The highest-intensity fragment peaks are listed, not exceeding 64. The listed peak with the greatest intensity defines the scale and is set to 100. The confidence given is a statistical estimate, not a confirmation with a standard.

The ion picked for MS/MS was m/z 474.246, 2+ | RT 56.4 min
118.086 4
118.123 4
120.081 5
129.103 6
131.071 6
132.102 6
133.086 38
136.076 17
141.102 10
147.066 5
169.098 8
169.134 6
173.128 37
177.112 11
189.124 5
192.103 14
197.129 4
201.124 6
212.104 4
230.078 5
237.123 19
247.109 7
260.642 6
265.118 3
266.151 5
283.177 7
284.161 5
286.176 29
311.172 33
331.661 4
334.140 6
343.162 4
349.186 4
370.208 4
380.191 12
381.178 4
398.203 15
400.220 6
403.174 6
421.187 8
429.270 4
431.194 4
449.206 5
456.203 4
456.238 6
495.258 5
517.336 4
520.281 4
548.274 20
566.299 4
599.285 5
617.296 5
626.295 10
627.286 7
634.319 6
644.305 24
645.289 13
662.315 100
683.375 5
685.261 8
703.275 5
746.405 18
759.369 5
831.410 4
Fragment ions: y1 +V (118.086); y2 +A (189.124); y3 +P (286.176); y4 +N (400.220); y7 +SPV (683.375); b2 +YT (265.118); b4 +SP (449.206); b5 +V (548.274); b6 +N (662.315); b7 +P (759.369); b2-H2O (247.109); b3-H2O (334.140); b4-H2O (431.194); b6-H2O (644.305); b6-NH3 (645.289); a2 (237.123); a5 (520.281); a6 (634.319); PA-CO internal (141.102); PA internal (169.098); PV-CO internal (169.134); PV internal (197.129); NP internal (212.104); SPV-H2O internal (266.151); SPV internal (284.161); PVN internal (311.172); SPVN internal (398.203); Imm-Y (136.076)
Best candidate: YTSPVNPAV [near certain, 99%]
Chemical formula: C43H66N10O14 | Monoisotopic mass: 946.4760 Da | Share of listed intensity explained: 57% | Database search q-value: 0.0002 | Neutral mass: 946.477 Da | Residues the ladder does not order: Y1-T2, S3-P4

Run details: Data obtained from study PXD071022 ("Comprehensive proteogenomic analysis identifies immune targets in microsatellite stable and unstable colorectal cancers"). Species sampled: Homo sapiens. Sample conditions: material: primary tumor tissue (rectum); clinical group: rectum adenocarcinoma; extract: HLA class I peptides (W6/32 immunoprecipitation). No protease was added before measurement. Spectra were acquired on Orbitrap Ascend.